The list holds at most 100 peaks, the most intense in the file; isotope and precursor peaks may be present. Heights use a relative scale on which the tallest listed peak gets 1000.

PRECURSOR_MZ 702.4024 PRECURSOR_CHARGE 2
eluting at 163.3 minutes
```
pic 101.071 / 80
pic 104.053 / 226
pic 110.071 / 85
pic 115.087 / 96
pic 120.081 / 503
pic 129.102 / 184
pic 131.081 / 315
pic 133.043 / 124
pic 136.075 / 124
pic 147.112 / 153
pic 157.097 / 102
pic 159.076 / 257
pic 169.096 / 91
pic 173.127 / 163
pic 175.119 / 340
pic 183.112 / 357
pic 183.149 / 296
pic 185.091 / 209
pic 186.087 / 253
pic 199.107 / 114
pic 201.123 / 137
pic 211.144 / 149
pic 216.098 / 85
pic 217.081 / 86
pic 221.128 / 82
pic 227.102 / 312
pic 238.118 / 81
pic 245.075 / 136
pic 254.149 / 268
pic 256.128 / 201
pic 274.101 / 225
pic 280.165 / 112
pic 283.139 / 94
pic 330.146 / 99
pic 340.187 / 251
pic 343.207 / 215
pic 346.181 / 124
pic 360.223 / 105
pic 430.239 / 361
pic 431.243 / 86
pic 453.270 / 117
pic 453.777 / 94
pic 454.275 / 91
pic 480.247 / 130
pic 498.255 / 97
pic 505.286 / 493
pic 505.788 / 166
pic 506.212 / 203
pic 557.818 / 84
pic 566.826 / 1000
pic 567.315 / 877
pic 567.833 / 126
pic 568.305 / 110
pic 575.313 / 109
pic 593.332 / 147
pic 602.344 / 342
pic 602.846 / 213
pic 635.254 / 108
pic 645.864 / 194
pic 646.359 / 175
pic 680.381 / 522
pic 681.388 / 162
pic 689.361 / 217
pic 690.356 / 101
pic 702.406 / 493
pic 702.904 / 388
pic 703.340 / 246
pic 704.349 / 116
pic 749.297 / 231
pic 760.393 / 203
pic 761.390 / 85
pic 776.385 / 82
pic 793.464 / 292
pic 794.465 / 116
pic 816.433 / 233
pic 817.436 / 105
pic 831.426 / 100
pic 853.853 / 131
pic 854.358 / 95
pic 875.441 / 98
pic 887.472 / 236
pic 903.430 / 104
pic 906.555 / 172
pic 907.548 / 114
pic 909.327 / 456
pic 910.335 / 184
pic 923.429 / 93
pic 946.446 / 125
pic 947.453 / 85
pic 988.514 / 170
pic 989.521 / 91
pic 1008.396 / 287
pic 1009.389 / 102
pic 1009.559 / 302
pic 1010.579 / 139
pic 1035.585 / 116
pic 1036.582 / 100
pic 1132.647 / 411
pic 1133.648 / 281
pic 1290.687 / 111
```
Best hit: ISAPELLLHSPAR
Confidence in the match: confident, 99%
Elemental formula: C63H106N18O18; Precursor error: -2.1 ppm; Matched intensity: 42%; Taxon: Homo sapiens; Observed mass: 1402.790 Da; Residues the ladder does not order: L8-H9, P11-A12
Annotated peaks: 175.119 = y1; 343.207 = y3; 430.239 = y4; 680.381 = y6; 793.464 = y7; 906.555 = y8; 453.777 = y8 2+; 1035.585 = y9; 1132.647 = y10; 566.826 = y10 2+; 602.344 = y11 2+; 645.864 = y12 2+; 201.123 = b2; 498.255 = b5; 557.818 = y10-H2O 2+; 183.112 = b2-H2O; 254.149 = b3-H2O; 480.247 = b5-H2O; 593.332 = b6-H2O; 173.127 = a2; 702.406 = parent 2+; 238.118 = int SAP-H2O; 256.128 = int SAP; 340.187 = int PEL; 453.270 = int PELL; 110.071 = imm H; 431.243 = y4 isotope; 454.275 = y8 2+ isotope; 602.846 = y11 2+ isotope; 646.359 = y12 2+ isotope; 681.388 = y6 isotope; 702.904 = parent 2+ isotope; 794.465 = y7 isotope; 1036.582 = y9 isotope; 1133.648 = y10 isotope

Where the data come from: Taxonomy: Homo sapiens. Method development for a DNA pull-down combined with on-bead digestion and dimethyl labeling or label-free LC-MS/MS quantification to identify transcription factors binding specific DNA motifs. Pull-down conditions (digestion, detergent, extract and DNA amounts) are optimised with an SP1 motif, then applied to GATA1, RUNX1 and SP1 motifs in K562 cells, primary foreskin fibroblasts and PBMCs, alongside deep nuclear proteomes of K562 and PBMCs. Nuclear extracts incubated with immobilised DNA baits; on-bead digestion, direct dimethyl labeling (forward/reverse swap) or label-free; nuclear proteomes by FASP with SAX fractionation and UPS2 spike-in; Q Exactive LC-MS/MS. The sample: strain: K562; treatment: none (nuclear proteome); extract: nuclear extract, FASP digest; method: label-free, SAX fractionation; fraction: SAX pH 11. The protein sample was treated with trypsin for digestion. Fragmentation type: HCD.